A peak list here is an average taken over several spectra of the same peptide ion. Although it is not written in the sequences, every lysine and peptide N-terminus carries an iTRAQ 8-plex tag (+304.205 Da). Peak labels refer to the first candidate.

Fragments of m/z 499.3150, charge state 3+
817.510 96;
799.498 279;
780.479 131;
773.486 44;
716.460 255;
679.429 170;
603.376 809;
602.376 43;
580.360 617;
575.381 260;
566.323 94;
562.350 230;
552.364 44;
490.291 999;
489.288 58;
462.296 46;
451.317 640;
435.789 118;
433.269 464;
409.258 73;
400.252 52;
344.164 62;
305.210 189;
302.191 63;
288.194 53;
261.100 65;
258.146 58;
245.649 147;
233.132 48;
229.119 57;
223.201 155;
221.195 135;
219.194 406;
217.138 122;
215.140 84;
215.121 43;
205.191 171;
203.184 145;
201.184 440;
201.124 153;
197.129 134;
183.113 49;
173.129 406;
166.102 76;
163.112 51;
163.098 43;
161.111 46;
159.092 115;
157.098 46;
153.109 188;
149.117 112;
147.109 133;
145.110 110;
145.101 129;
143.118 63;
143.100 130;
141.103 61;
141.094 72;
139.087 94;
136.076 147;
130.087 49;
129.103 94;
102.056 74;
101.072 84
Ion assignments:
| m/z | ion |
|---|---|
| 101.072 | imm(Q) |
| 102.056 | imm(E) |
| 173.129 | internal TV-CO |
| 183.113 | internal TV-H2O |
| 197.129 | internal LT-H2O |
| 201.124 | internal TV |
| 215.140 | internal LT |
| 229.119 | internal VE |
| 305.210 | cleaved tag |
| 433.269 | b1 |
| 451.317 | y1 |
| 462.296 | a2 |
| 490.291 | b2 |
| 562.350 | y2-H2O |
| 575.381 | a3 |
| 580.360 | y2 |
| 603.376 | b3 |
| 679.429 | y3 |
| 716.460 | b4 |
| 780.479 | y4 |
| 799.498 | b5-H2O |
| 817.510 | b5 |
Best match: QGLLTVEK
How sure: secure
Monoisotopic mass: 1494.9231 Da; Backbone bonds with an ion: 7 of 7; Source protein: Aconitate hydratase B (acnB, P36683); Position in protein: 560-567

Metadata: The origin of the sample is Escherichia coli. Fragmentation method: HCD.